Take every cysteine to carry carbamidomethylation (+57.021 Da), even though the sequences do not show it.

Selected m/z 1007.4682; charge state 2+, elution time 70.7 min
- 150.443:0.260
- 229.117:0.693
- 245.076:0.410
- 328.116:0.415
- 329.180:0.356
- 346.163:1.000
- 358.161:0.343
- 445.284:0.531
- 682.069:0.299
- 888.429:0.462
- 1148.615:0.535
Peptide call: IDETYDEFLENAEVQAK [0.90]
PTMs: none | Molecular formula: C88H132N20O34 | Monoisotopic mass: 2012.9215 Da | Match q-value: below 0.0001 | From protein: ABC transporter, ATP-binding protein (SPD_2057, A0A0H2ZME2) | Precursor neutral mass: 2012.922 Da
Ions assigned:
- 150.443:0.260 ?
- 229.117:0.693 b2
- 245.076:0.410 int. DE
- 328.116:0.415 ?
- 329.180:0.356 y3-NH3
- 346.163:1.000 ?
- 358.161:0.343 b3
- 445.284:0.531 y4
- 682.069:0.299 ?
- 888.429:0.462 y8
- 1148.615:0.535 y10

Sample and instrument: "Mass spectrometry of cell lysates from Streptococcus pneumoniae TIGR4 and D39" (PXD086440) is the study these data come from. Species listed for the study: Streptococcus pneumoniae TIGR4 and Streptococcus pneumoniae D39. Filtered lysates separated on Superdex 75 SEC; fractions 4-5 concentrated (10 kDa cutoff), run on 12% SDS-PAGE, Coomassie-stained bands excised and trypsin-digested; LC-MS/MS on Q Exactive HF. Sample details: strain: D39; genotype: wild type; material: cell lysate; extract: size-exclusion fractions 4-5, >10 kDa, SDS-PAGE band. The protease here was trypsin. Data acquired on Q Exactive HF.